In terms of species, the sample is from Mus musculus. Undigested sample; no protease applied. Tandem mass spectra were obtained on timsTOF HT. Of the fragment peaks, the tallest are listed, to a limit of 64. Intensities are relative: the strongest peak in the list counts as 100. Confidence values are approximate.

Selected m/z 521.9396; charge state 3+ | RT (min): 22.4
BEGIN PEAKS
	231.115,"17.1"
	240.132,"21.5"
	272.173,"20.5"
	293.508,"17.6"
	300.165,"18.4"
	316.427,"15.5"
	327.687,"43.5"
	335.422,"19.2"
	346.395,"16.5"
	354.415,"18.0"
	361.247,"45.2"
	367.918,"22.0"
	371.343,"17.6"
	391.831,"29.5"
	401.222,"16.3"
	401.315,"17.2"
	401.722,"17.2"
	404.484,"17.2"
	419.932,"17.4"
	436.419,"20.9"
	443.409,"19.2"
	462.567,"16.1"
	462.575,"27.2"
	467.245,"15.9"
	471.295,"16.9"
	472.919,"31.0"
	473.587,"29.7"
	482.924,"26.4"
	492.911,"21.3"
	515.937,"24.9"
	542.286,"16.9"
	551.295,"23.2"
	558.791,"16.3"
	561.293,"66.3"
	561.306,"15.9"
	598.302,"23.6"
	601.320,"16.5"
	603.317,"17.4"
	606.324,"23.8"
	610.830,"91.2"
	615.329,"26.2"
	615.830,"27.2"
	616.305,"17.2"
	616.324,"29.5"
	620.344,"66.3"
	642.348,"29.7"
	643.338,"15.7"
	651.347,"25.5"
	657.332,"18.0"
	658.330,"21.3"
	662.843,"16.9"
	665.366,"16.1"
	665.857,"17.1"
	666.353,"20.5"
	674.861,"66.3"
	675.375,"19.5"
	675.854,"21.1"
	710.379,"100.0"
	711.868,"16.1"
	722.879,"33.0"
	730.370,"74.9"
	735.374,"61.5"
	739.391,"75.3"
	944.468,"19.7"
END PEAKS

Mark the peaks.
361.247 (y3) | 620.344 (y5) | 735.374 (y6) | 561.293 (y9++) | 610.830 (y10++) | 674.861 (y11++) | 710.379 (y12++) | 300.165 (b6++) | 730.370 (b7) | 944.468 (b9) | 722.879 (b13++) | 471.295 (y4-H2O) | 603.317 (y5-NH3) | 665.857 (y11-H2O++) | 666.353 (y11-NH3++) | 657.332 (b12-H2O++) | 515.937 (precursor-H2O+++) | 231.115 (int(MV))

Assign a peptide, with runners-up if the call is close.
1. SGAQVRMVDMQKLT - 0.99

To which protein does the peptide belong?
5'-3' exonuclease PLD3 (Pld3, O35405), residues 181 to 194.